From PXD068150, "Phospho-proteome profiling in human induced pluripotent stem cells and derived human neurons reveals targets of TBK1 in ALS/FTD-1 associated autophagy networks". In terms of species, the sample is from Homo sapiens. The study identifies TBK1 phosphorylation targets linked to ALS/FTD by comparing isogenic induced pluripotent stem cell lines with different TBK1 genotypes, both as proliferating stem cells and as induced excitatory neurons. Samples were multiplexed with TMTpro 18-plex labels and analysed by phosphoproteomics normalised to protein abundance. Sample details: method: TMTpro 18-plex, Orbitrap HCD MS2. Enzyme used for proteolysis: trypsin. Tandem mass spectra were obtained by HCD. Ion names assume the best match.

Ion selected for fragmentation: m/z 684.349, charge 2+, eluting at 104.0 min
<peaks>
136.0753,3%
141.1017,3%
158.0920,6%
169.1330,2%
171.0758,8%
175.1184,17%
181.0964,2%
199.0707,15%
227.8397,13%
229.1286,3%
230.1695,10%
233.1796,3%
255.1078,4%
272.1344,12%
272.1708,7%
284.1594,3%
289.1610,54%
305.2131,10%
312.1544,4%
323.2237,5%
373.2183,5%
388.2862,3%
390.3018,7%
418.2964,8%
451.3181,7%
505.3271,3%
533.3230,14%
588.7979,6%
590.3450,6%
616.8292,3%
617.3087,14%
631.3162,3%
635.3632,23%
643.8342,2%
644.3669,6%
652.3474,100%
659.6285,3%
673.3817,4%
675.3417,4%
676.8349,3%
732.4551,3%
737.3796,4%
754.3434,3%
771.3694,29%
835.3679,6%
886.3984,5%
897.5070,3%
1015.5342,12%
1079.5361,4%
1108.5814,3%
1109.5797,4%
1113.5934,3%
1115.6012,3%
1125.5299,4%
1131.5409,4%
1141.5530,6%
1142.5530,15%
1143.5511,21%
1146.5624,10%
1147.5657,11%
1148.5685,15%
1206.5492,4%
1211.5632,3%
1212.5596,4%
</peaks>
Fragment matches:
mz,ion
175.1184,y1 +R
289.1610,y2 +N
631.3162,y5 +LND
835.3679,y7 +GM[Oxidation]
418.2964,b1 +[TMTpro]-I
533.3230,b2 +D
590.3450,b3 +G
737.3796,b4 +M[Oxidation]
1079.5361,b7 +LND
158.0920,y1-NH3
272.1344,y2-NH3
771.3694,y7-CH4SO
886.3984,y8-CH4SO
673.3817,b4-CH4SO
1015.5342,b7-CH4SO
390.3018,a1
505.3271,a2
652.3474,prec-CH4SO++
675.3417,prec-H2O++
305.2131,intact tag
Sequence: [TMTpro]-IDGM[Oxidation]LNDNR
Confidence in the match: secure
Matched intensity: 53%; Bonds covered: 6 of 8; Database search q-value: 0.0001; Organism: Homo sapiens